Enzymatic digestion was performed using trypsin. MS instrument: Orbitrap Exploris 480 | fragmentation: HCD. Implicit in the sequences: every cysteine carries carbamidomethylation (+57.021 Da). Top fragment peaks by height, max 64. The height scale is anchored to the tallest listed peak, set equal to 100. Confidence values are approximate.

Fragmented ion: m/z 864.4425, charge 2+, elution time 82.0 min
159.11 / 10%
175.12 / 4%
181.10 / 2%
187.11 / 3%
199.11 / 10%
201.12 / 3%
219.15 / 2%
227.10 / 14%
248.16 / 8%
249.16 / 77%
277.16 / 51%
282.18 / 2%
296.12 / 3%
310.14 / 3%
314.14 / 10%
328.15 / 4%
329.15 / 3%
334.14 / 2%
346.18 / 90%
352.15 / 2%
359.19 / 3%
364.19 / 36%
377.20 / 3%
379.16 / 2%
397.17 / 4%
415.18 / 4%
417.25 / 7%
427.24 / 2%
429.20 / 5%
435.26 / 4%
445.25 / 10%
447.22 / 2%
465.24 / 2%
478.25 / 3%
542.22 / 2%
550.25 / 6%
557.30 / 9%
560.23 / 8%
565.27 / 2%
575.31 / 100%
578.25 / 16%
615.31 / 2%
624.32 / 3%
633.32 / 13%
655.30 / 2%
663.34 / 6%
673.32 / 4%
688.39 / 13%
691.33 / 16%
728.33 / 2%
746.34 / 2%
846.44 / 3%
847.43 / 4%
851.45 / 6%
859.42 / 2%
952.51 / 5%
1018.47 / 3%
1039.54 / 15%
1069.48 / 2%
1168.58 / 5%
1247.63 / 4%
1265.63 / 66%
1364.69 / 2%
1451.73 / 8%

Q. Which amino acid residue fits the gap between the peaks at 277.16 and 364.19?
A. The gap is 87.03, which matches serine (S), residue mass 87.03.

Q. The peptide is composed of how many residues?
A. The peptide is 15 residues long.

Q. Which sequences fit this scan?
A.
1. YISVPESTYIPTETK, 99%

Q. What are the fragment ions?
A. SV-28 internal 159.11 | PT-18 internal 181.10 | SV internal 187.11 | PT internal 199.11 | IS internal 201.12 | PE internal 227.10 | y2 248.16 | a2 249.16 | b2 277.16 | PES-18 internal 296.12 | PTE-18 internal 310.14 | PES internal 314.14 | PTE internal 328.15 | b3-18 346.18 | STY internal 352.15 | y3-18 359.19 | b3 364.19 | y3 377.20 | PEST internal 415.18 | PTET internal 429.20 | b4-18 445.25 | STYI internal 465.24 | y4 478.25 | y5-18 557.30 | y5 575.31 | PESTY internal 578.25 | y11-18^2 624.32 | y11^2 633.32 | y6 688.39 | PESTYI internal 691.33 | y7 851.45 | b8-18 859.42 | y8 952.51 | y9 1039.54 | y10 1168.58 | y11-18 1247.63 | y11 1265.63 | y12 1364.69 | y13 1451.73